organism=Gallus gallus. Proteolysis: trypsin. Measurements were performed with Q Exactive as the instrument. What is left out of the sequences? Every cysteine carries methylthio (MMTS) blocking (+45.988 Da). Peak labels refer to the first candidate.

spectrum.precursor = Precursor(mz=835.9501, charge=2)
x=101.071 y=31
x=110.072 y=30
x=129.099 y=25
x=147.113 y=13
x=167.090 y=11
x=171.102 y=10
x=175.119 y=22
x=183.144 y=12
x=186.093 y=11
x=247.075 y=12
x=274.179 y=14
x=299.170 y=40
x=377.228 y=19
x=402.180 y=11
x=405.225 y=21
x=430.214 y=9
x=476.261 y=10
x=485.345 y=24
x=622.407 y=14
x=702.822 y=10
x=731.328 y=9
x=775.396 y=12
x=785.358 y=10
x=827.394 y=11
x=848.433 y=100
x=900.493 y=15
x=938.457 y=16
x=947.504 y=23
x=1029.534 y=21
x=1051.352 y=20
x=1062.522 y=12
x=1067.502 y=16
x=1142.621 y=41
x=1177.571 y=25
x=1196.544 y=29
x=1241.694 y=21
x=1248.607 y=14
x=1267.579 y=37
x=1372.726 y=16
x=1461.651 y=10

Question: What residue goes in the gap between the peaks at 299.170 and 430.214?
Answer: Peak-to-peak difference 131.044; matches methionine (M), residue mass 131.040.

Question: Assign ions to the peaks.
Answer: y1 +K at 147.113; y4 +PLK at 485.345; y5 +H at 622.407; y7 +YD at 900.493; y8 +E at 1029.534; y9 +L at 1142.621; y10 +V at 1241.694; y11 +M at 1372.726; b3 +LGQ at 299.170; b4 +M at 430.214; imm. Q at 101.071; imm. H at 110.072

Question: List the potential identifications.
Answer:
* LGQMVLEYDHPLKK (prob. 0.99)

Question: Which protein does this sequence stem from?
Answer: NCK associated protein 1 like (NCKAP1L, A0A8V1A8Y4), residues 242 to 255; the same sequence is also encoded elsewhere (other genes: 1).

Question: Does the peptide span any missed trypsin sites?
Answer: The chain stayed uncut after K13, which makes 1.

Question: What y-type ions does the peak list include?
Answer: y1, y4, y5, y7, y8, y9, y10 and y11.